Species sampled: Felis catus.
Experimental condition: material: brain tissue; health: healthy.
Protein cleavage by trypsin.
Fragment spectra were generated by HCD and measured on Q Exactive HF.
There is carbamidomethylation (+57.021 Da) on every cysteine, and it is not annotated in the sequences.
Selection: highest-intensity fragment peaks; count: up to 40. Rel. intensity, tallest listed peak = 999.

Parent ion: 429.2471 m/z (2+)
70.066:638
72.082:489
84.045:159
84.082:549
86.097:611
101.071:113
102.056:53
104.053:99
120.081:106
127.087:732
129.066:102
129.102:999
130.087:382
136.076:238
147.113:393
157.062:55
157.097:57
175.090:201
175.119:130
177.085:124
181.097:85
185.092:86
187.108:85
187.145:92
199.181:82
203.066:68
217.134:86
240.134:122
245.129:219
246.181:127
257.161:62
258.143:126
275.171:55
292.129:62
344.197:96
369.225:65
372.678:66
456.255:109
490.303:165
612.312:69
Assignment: [-17.0265]-QQKPFVK (0.99)
Modifications: cyclisation to pyroglutamate on the N-terminus | Elemental formula: C41H64N10O10 | Mass error: -1.2 ppm | Matched intensity: 53% | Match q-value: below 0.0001 | Source protein: 1-phosphatidylinositol 4,5-bisphosphate phosphodiesterase (PLCB1, A0ABI7X739) | Order not shown by the fragments: Q1-K3, P4-F5
Assigned peaks: 70.066 -> Imm-P | 72.082 -> Imm-V | 84.045 -> a1+ | 84.082 -> Imm-K-NH3 | 101.071 -> Imm-Q | 120.081 -> Imm-F | 129.102 -> y1-H2O+ | 130.087 -> y1-NH3+ | 147.113 -> y1+ | 246.181 -> y2+ | 344.197 -> internal PFV | 490.303 -> y4+ | 612.312 -> b5+